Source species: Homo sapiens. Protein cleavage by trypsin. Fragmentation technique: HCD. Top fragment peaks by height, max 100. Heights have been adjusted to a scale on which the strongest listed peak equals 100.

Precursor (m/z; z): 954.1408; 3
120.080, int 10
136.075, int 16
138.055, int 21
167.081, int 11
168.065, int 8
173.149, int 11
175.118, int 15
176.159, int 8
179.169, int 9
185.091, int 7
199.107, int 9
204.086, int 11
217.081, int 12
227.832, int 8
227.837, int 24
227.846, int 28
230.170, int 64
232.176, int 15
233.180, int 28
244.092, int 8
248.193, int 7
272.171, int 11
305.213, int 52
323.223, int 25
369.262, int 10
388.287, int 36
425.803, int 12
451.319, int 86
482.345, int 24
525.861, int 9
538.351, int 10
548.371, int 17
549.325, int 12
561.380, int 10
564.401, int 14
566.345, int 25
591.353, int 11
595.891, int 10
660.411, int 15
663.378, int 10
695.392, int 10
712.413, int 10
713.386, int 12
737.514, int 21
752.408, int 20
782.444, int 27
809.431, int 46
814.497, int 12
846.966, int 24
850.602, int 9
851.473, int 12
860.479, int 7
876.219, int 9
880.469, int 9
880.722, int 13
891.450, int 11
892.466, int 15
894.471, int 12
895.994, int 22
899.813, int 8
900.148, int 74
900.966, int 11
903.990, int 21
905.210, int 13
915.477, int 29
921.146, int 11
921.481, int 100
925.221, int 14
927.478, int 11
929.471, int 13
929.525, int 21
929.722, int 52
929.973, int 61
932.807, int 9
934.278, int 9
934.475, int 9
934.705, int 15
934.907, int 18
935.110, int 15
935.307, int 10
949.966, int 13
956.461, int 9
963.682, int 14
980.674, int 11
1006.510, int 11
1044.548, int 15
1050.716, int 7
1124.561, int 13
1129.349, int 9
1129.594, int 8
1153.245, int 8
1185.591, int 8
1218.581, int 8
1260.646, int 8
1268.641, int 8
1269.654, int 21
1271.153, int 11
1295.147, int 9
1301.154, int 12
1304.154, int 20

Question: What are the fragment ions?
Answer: y1 (451.319); y2 (566.345); y3 (695.392); y4 (752.408); y5 (809.431); y6 (956.461); b1 (737.514); b1++ (369.262); b2 (850.602); b2++ (425.803); b3 (963.682); b3++ (482.345); b4 (1050.716); b4++ (525.861); b5++ (561.380); y6-CH4SO (892.466); y7-CH4SO (1006.510); b6-H3PO4++ (595.891); b7-H3PO4++ (660.411); b9-H3PO4++ (782.444); b10-H3PO4++ (846.966); b11-H3PO4++ (903.990); parent-H3PO4+++ (921.481); parent-CH4SO+++ (932.807); int. GGE (244.092); cleaved tag (305.213)

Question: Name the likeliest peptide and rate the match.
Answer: [TMTpro]-K[TMTpro]LLSAS[Phospho]EEDENM[Oxidation]GGEDK[TMTpro] (0.99)

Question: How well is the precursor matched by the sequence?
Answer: Taking 954.1416 as the calculated m/z, the error equals -0.9 ppm.

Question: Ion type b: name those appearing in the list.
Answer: b1, b2, b3, b4 and b5.

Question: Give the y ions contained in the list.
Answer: y1, y2, y3, y4, y5 and y6.

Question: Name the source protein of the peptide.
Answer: Bromodomain and WD repeat-containing protein 3 (BRWD3, Q6RI45), residues 1574 to 1590.